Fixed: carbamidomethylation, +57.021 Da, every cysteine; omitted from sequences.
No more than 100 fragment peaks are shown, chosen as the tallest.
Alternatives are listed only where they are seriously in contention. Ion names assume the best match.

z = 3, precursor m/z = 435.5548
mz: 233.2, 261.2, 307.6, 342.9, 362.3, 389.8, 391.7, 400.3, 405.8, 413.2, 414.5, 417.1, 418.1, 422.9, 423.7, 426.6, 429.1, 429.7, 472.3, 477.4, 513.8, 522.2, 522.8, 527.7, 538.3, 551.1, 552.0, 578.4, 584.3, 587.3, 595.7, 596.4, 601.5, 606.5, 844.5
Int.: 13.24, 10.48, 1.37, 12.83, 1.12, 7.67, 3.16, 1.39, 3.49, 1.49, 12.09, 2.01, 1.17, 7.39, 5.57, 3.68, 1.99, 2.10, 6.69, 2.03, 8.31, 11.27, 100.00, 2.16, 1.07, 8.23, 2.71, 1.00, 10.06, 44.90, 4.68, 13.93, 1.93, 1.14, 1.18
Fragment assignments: 477.4 y(3) +YER(+10) | 422.9 y(6)^2 +TEH | 472.3 y(7)^2 +V | 522.8 y(8)^2 +T | 596.4 y(9)^2 +F | 261.2 b(2) +LF | 513.8 y(8)-18^2 | 587.3 y(9)-18^2 | 405.8 b(7)-18^2 | 233.2 a(2) | 414.5 b(7)^2 or y(6)-17^2 | 429.7 p-18^3
Proposed peptides:
1. LFTVTEHYER(+10) (0.99)
Mods: a heavy SILAC label on R10; Elemental formula: C53[13C]6H87N11[15N]4O18; Cleavages seen: 5 of 9; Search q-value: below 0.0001; Organism: Staphylococcus aureus; Observed mass: 1303.643 Da

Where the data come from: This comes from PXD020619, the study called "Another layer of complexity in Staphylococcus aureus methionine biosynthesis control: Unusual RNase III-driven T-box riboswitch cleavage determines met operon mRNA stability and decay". Source organism: Staphylococcus aureus subsp. aureus str. Newman. Cleaved with trypsin. Which fragmentation method? CID. MS2 resolution: low (0.5 m/z tolerance).